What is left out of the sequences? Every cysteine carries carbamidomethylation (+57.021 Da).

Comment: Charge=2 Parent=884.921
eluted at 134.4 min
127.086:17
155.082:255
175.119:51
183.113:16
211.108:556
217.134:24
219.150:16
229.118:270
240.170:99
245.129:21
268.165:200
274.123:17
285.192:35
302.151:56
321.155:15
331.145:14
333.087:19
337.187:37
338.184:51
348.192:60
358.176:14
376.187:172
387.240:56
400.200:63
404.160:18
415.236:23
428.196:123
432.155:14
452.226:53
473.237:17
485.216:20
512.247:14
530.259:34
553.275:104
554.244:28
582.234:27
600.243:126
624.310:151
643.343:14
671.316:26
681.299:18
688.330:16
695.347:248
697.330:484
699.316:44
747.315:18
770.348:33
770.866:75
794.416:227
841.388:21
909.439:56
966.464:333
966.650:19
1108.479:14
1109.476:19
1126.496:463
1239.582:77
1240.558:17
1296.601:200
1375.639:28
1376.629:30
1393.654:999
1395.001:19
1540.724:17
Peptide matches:
#1 [Acetyl]-SVFPGLCGDVAATNYR (prob. 99%)
Elemental formula: C77H117N21O25S
Calculated monoisotopic mass: 1767.8250 Da
Source protein: Uncharacterized protein (LtaPh_3028900, A0A640KMF6)
Residues: 2-17
Organism: Leishmania tarentolae
Precursor neutral mass: 1767.827 Da
What each peak is:
175.12  y(1) +R
338.18  y(2) +Y
452.23  y(3) +N
553.28  y(4) +T
624.31  y(5) +A
695.35  y(6) +A
794.42  y(7) +V
909.44  y(8) +D
966.46  y(9) +G
1126.50  y(10) +C
1239.58  y(11) +L
1296.60  y(12) +G
1393.65  y(13) +P
697.33  y(13)++
1540.72  y(14) +F
770.87  y(14)++
229.12  b(2) +[Acetyl]-SV
376.19  b(3) +F
473.24  b(4) +P
530.26  b(5) +G
643.34  b(6) +L
321.16  y(2)-NH3
1108.48  y(10)-H2O
1109.48  y(10)-NH3
1375.64  y(13)-H2O
1376.63  y(13)-NH3
688.33  y(13)-H2O++
211.11  b(2)-H2O
358.18  b(3)-H2O
512.25  b(5)-H2O
348.19  a(3)
127.09  internal PG-CO
155.08  internal PG
217.13  internal FP-CO
245.13  internal FP
268.17  internal PGL
274.12  internal LC
302.15  internal FPG
331.15  internal GLC
333.09  internal CGD
415.24  internal FPGL
428.20  internal PGLC
432.16  internal CGDV
485.22  internal PGLCG
600.24  internal PGLCGD

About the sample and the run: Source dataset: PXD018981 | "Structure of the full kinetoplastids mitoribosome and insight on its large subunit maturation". Species listed for the study: Leishmania tarentolae and Trypanosoma cruzi cruzi. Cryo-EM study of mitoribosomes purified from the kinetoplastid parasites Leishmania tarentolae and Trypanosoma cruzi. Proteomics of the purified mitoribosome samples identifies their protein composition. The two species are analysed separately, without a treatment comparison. Proteolysis was carried out with trypsin. Spectrometer: Q Exactive.